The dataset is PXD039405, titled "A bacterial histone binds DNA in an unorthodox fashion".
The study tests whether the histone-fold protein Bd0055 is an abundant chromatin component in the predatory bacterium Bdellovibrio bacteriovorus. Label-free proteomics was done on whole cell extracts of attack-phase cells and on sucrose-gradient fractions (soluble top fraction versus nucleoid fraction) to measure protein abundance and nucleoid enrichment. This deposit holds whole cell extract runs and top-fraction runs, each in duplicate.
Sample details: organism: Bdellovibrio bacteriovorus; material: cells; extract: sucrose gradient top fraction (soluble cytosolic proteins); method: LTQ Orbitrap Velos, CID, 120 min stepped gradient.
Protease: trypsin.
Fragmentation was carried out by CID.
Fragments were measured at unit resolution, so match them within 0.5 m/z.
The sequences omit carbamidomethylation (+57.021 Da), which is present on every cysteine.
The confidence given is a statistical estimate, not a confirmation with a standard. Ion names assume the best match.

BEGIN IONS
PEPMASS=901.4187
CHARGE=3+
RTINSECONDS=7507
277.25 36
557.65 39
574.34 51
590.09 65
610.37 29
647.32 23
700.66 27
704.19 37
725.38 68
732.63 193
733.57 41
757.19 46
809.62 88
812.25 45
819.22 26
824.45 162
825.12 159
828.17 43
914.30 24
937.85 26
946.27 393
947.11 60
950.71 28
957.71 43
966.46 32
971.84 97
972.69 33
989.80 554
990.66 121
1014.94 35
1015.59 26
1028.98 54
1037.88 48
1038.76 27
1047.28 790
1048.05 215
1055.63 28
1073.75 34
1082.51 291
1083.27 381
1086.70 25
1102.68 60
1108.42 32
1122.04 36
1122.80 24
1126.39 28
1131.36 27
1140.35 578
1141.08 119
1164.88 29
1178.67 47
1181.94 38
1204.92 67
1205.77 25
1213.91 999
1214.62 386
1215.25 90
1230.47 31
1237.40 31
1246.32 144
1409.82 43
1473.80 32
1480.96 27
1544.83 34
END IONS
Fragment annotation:
  574.34 y5+
  1178.67 y11+
  647.32 y12++
  732.63 y14++
  824.45 y16++
  946.27 y19++
  989.80 y20++
  1047.28 y21++
  1082.51 y22++
  1140.35 y23++
  1213.91 y24++
  809.62 y24+++
  277.25 b2+
  610.37 b5+
  725.38 b6+
  812.25 b7+
  1055.63 b10+
  1126.39 b11+
  1409.82 b14+
  971.84 b19++
  966.46 b9-H2O+
  1108.42 b11-H2O+
Peptide: FEFDADSTAAALGIDSIAM[Oxidation]ADRGDAR - secure
Chemical formula: C113H176N32O43S | Monoisotopic mass: 2701.2290 Da | Precursor mass error: +2.0 ppm | Bonds covered: 13 of 25 | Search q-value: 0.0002 | Taxon: Bdellovibrio bacteriovorus | Residues the ladder does not order: F1-E2, T8-A10, G13-I14, S16-M19, A20-D21, R22-R26